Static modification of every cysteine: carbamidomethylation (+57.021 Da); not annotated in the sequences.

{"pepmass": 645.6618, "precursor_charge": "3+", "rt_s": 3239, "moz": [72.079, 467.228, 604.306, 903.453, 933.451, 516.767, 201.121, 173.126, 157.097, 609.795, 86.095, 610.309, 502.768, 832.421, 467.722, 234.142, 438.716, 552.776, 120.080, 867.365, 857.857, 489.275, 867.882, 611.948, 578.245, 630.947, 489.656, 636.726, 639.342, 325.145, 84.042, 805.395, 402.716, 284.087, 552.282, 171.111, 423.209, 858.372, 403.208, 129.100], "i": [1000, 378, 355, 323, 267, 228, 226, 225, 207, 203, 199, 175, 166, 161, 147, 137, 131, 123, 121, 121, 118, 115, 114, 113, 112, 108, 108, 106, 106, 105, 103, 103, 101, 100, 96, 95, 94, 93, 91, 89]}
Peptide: (ac)-SHRPEVGAGVADIDLSNR (99%)
Precursor mass error: +1.5 ppm
Share of listed intensity explained: 58%
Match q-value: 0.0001
Measured neutral mass: 1933.964 Da
Fragment assignments: {"72.079": "immonium V", "86.095": "immonium L/I", "157.097": "VG internal", "171.111": "VA internal", "403.208": "b7++", "423.209": "b3+", "438.716": "b8++", "467.228": "b9++", "489.275": "y4+", "516.767": "b10++", "552.282": "b11++", "604.306": "y5+", "609.795": "b12++", "805.395": "b7+", "832.421": "y7+", "903.453": "y8+", "933.451": "b9+"}

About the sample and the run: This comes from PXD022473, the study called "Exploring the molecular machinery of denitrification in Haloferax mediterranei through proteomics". Organism of origin: Haloferax mediterranei ATCC 33500. Experimental condition: strain: R-4 (ATCC 33500); material: membrane fraction (detergent micelles); genotype: wild type; treatment: anaerobic with 50 mM nitrate (denitrifying); time: 6 days anaerobic incubation; medium: 20% salt water with 0.5% yeast extract; extract: Triton X-100 solubilised membrane proteins; method: reversed-phase peptide LC, positive ESI QTOF, Auto MS/MS. Protein cleavage by trypsin. Fragmentation was carried out by CID.